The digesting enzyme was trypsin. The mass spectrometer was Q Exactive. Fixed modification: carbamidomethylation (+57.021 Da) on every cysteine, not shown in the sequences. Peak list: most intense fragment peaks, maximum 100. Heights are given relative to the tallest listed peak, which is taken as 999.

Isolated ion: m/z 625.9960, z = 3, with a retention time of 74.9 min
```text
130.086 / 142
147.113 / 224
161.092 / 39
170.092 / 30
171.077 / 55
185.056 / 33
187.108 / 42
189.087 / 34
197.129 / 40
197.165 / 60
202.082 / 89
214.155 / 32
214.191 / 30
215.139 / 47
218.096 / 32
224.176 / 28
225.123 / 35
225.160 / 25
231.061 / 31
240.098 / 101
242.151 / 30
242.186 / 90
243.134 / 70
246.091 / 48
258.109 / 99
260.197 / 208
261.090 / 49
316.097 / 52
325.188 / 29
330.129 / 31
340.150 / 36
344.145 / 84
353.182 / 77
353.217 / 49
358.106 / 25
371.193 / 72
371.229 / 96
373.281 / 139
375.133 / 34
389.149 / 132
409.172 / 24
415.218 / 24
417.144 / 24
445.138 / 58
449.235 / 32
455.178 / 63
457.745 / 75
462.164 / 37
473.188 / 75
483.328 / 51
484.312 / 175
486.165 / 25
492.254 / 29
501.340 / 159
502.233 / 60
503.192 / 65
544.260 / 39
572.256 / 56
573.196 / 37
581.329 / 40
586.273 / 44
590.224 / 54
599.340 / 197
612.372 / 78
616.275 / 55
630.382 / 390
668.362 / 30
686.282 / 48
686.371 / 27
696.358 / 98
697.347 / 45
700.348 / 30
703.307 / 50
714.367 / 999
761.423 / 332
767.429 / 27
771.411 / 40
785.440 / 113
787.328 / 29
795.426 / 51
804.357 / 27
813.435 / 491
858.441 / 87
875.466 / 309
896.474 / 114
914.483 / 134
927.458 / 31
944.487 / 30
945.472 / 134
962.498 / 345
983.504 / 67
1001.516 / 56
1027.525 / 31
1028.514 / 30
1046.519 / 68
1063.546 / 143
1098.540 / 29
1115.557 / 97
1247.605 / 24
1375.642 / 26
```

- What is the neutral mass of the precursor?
  First m/z − 1.00728, then × 3: 1874.966 Da.

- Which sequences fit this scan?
  KLELDDVTSNMEQIIK (99%)

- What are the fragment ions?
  {"714.367": "b6", "813.435": "b7", "630.382": "y5", "962.498": "y8", "761.423": "y6", "875.466": "y7", "147.113": "y1", "260.197": "y2", "599.340": "b5", "484.312": "b4", "501.340": "y4", "1063.546": "y9", "130.086": "y1-NH3", "373.281": "y3", "914.483": "b8", "945.472": "y8-NH3", "389.149": "int. MEQ", "896.474": "b8-H2O", "785.440": "a7", "240.098": "int. EQ-H2O", "258.109": "int. EQ", "696.358": "b6-H2O", "1115.557": "b10", "371.229": "b3", "242.186": "b2", "202.082": "int. SN", "858.441": "y7-NH3", "344.145": "int. LDD", "612.372": "y5-H2O", "353.182": "int. EQI-H2O", "457.745": "b8 2+", "473.188": "int. ELDD", "371.193": "int. EQI", "243.134": "int. LE", "1046.519": "y9-NH3", "983.504": "b9-H2O", "503.192": "int. NMEQ", "502.233": "int. MEQI", "1001.516": "b9", "171.077": "int. TS-H2O", "483.328": "y4-H2O", "795.426": "b7-H2O", "353.217": "b3-H2O", "261.090": "int. ME", "246.091": "int. NM", "215.139": "int. LE-CO", "697.347": "b6-NH3", "581.329": "b5-H2O", "161.092": "int. TS-CO", "462.164": "int. SNME", "225.123": "int. LE-H2O", "375.133": "int. NME", "189.087": "int. TS", "449.235": "b8-NH3 2+", "218.096": "int. NM-CO", "214.155": "int. QI-CO", "231.061": "int. DD", "330.129": "int. DDV", "242.151": "int. QI", "944.487": "y8-H2O", "214.191": "a2", "1098.540": "b10-NH3", "492.254": "b9-H2O 2+", "224.176": "b2-H2O", "686.371": "a6", "1375.642": "b12", "225.160": "b2-NH3"}

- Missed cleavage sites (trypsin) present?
  1, C-terminal to K1.

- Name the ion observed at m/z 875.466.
  What appears at m/z 875.466 is y7, namely the last 7 residues (NMEQIIK), charge 1+.

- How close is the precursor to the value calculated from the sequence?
  Calculated m/z: 625.9959; error: +0.1 ppm.